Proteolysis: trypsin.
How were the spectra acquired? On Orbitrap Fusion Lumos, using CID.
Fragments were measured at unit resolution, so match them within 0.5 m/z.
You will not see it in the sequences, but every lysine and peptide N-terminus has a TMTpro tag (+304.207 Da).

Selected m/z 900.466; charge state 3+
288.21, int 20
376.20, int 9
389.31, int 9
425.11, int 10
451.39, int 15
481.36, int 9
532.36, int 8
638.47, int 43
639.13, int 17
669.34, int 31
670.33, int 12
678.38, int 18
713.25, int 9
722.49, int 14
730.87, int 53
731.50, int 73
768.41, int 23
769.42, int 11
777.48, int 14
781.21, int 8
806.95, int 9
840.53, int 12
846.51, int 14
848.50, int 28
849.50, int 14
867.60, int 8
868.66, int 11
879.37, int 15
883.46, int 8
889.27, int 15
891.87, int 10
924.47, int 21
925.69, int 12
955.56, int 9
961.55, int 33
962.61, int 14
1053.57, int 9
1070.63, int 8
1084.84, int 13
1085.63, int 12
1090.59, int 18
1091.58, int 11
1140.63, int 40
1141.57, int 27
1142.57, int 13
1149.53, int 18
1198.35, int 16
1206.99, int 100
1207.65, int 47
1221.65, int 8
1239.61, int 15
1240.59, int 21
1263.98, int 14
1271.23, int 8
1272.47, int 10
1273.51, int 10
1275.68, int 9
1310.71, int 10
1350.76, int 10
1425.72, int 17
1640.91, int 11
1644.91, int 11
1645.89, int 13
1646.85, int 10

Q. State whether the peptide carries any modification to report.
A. Modifications to report: none.

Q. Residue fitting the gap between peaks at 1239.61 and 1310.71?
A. Peak-to-peak difference 71.10; matches alanine (A), residue mass 71.04.

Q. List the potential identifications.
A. {"ASSQVALENANAVSEGVVHEDLR": "99%"}

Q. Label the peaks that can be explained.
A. y2 (288.21), b1 (376.20), b10^2 (638.47), y5 (669.34), y5 iso1 (670.33), b4 (678.38), y13^2 (713.25), b12^2 (730.87), y6 (768.41), y6 iso1 (769.42), b5 (777.48), b6 (848.50), y7 (867.60), y8 (924.47), b7 (961.55), b7 iso1 (962.61), y9 (1053.57), b19^2 (1084.84), b8 (1090.59), b8 iso1 (1091.58), y10 (1140.63), y10 iso1 (1141.57), b20^2 (1149.53), b21^2 (1206.99), y11-18 (1221.65), y11 (1239.61), b10 (1275.68), y12 (1310.71)

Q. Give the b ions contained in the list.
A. b1, b4, b5, b6, b7, b8, b10, b12, b19, b20 and b21.